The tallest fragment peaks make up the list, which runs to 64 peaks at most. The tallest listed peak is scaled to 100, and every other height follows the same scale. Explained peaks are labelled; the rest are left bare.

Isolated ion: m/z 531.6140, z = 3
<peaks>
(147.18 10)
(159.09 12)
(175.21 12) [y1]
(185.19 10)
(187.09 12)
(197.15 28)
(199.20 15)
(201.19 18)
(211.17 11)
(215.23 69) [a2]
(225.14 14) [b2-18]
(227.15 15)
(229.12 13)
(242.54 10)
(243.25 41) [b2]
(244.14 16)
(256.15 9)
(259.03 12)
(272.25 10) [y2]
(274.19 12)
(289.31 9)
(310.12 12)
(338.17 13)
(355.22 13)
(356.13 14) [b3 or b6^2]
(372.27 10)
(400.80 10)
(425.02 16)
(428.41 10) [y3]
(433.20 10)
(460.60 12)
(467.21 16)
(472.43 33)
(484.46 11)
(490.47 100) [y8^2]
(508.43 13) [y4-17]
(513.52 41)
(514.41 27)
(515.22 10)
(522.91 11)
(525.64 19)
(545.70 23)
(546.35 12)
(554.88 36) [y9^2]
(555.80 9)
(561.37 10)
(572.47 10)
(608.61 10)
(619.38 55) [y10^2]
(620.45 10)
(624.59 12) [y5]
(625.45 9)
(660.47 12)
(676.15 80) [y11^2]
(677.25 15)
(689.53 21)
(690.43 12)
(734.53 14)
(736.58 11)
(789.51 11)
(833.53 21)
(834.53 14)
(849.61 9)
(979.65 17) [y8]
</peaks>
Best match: ELLEEPEEVPRPR [99%]
Formula: C69H113N19O24; Calculated mass: 1591.8206 Da; Precursor error: -0.3 ppm; Cleavages seen: 8 of 12; Protein: S1 motif domain-containing protein (DR_1754, Q9RTK6); Residues: 81-93; Protein's organism: Deinococcus radiodurans; Order taken from the database: E1-L2, P6-E8, V9-P10

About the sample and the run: Protein cleavage by trypsin. The method of fragmentation was HCD. Fragment masses are of low resolution, good to about 0.5 m/z.